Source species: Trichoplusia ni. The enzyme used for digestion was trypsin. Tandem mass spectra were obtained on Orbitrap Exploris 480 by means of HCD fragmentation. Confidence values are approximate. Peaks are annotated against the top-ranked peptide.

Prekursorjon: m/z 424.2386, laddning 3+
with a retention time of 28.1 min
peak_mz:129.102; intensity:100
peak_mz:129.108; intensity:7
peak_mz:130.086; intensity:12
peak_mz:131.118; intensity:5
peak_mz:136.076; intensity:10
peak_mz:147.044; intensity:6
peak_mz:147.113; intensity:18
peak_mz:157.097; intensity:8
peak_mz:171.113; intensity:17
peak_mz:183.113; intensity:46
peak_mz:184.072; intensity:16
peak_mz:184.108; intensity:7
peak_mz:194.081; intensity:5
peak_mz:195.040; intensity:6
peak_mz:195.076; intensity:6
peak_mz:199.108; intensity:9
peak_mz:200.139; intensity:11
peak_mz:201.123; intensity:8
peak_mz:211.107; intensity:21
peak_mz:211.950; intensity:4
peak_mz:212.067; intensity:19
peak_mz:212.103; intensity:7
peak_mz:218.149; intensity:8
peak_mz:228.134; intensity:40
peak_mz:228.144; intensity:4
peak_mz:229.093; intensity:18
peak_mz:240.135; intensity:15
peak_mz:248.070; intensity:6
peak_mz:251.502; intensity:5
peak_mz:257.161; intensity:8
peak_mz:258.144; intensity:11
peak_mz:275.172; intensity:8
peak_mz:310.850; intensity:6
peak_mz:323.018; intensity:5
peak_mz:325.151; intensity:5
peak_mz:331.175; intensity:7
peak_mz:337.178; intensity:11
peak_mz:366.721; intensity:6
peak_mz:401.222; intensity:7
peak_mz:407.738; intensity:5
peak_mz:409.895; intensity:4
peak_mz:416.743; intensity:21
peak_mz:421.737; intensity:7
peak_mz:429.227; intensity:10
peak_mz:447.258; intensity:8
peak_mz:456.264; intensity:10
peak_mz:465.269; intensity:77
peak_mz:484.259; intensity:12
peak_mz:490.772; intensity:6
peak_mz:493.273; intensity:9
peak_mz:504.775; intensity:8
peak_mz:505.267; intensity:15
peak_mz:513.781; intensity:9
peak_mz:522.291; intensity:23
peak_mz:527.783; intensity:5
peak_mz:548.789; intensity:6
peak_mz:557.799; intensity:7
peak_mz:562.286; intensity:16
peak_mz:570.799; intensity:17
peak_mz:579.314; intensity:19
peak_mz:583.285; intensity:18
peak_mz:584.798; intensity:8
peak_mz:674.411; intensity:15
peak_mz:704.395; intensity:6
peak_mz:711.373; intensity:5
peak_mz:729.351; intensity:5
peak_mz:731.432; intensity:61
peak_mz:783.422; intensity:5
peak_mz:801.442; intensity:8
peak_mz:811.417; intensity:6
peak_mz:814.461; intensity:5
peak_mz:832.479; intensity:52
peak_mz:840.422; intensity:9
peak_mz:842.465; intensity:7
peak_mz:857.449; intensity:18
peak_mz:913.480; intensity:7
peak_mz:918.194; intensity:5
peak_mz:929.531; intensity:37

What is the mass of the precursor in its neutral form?
Multiplying (m/z − 1.00728) by 3 gives a neutral mass of 1269.694 Da.

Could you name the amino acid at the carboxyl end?
K (lysine).

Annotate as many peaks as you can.
129.102 y1-H2O, 130.086 y1-NH3, 147.113 y1, 171.113 int(PT-CO), 184.108 int(NP-CO), 199.108 int(PT), 200.139 a2, 211.107 b2-NH3, 212.103 int(NP), 228.134 b2, 229.093 int(NN), 325.151 b3-NH3, 407.738 y7-H2O++, 416.743 y7++, 456.264 y8-H2O++, 465.269 y8++, 513.781 y9-NH3++, 522.291 y9++, 570.799 y10-NH3++, 579.314 y10++, 674.411 y5, 731.432 y6, 814.461 y7-H2O, 832.479 y7, 929.531 y8

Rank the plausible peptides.
LNNPTGGWRKK [99%]

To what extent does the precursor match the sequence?
The error is -0.2 ppm, given a calculated m/z of 424.2387.

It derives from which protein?
Large ribosomal subunit protein uL30 (LOC113494180, A0A7E5VIM2), residues 227 to 237.

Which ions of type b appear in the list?
b2.

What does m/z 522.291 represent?
The ion observed at m/z 522.291 is y9++. It represents the last 9 residues (NPTGGWRKK), charge 2+.